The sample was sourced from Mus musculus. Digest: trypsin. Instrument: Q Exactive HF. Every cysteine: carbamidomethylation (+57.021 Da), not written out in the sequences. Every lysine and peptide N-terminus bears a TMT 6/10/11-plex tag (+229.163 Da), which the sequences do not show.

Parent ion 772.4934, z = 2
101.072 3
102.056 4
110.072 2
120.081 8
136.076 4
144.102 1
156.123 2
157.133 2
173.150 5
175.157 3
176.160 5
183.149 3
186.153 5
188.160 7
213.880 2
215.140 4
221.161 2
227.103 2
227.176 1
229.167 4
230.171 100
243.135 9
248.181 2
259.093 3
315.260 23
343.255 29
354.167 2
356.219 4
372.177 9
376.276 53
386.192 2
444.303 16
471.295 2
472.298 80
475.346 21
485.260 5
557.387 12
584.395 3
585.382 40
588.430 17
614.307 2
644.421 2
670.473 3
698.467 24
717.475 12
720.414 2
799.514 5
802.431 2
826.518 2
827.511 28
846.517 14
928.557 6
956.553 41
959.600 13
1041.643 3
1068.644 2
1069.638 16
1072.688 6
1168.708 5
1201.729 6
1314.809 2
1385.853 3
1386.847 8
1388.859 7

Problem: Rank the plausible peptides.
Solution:
- LEILEELVK [confident, 99%]

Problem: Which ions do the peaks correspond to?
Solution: 102.056: immonium E; 215.140: EI-28 internal; 227.176: IL internal; 230.171: cleaved tag; 243.135: EI internal; 259.093: EE internal; 315.260: a1; 343.255: b1; 354.167: LEE-18 internal; 356.219: EIL internal; 372.177: LEE internal; 376.276: y1; 444.303: a2; 471.295: y6-18^2; 472.298: b2; 475.346: y2; 485.260: EILE internal; 557.387: a3; 585.382: b3; 588.430: y3; 670.473: a4; 698.467: b4; 717.475: y4; 799.514: a5; 827.511: b5; 846.517: y5; 928.557: a6; 956.553: b6; 959.600: y6; 1041.643: a7; 1069.638: b7; 1072.688: y7; 1168.708: b8; 1201.729: y8

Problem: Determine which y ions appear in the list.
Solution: y1, y2, y3, y4, y5, y6, y7 and y8.

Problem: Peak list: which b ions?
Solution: b1, b2, b3, b4, b5, b6, b7 and b8.